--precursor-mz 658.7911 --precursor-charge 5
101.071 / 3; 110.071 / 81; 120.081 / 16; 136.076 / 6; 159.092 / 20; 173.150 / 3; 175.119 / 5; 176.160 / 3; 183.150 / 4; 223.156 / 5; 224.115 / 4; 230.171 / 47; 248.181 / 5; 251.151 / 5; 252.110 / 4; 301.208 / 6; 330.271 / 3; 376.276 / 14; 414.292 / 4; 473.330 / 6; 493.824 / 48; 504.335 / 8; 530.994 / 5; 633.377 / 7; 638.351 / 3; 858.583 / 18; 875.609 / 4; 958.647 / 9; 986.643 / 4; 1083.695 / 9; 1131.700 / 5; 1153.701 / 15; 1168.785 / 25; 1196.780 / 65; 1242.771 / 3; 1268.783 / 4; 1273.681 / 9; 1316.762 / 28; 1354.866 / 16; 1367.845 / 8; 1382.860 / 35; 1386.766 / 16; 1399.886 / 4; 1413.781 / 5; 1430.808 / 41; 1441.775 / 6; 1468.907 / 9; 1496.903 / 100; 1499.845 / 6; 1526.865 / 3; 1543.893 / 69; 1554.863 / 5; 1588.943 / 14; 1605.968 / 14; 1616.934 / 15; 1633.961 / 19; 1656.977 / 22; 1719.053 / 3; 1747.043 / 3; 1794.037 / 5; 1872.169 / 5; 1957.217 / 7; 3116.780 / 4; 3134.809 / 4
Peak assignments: 101.071 immonium Q; 110.071 immonium H; 136.076 immonium Y; 159.092 immonium W; 223.156 HL-CO internal; 224.115 NH-CO internal; 230.171 whole tag; 251.151 HL internal; 252.110 NH internal; 301.208 b1; 376.276 y1; 414.292 b2; 473.330 a3; 493.824 b5^2; 504.335 y2; 633.377 y3; 858.583 b4; 958.647 a5; 986.643 b5; 1083.695 b6; 1153.701 y5; 1168.785 a7; 1196.780 b7; 1316.762 y6; 1354.866 a8; 1382.860 b8; 1413.781 y7-NH3; 1430.808 y7; 1468.907 a9; 1496.903 b9; 1526.865 y8-NH3; 1543.893 y8; 1605.968 a10; 1616.934 b10-NH3; 1633.961 b10; 1656.977 y9; 1719.053 a11; 1747.043 b11; 1794.037 y10
Putative peptide: [+229.1629]-ALSK[+229.1629]QPLWNHLLNYYK[+229.1629]EQK[+229.1629]
Est. probability: 99%
Not ruled out: nothing close
PTMs: a TMT 6/10/11-plex tag on the N-terminus, a TMT 6/10/11-plex tag on K4, a TMT 6/10/11-plex tag on K16 and a TMT 6/10/11-plex tag on K19; Elemental formula: C143[13C]16H249N33[15N]4O37; Theoretical neutral mass: 3288.9158 Da; Precursor error: +1.0 ppm; Explained intensity: 84%; Bonds covered: 16 of 18; Source protein: Regulator of nonsense transcripts 1 (UPF1, Q92900); Residues whose order the peaks leave open: S3-K4, Y15-K16

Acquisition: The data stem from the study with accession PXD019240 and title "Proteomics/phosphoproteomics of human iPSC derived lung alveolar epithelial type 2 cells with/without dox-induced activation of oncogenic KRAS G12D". Sample species: Homo sapiens. Protease used: trypsin. The instrument used was Q Exactive HF-X. Fragment m/z values are singly charged equivalents where a charge could be assigned, and as recorded otherwise.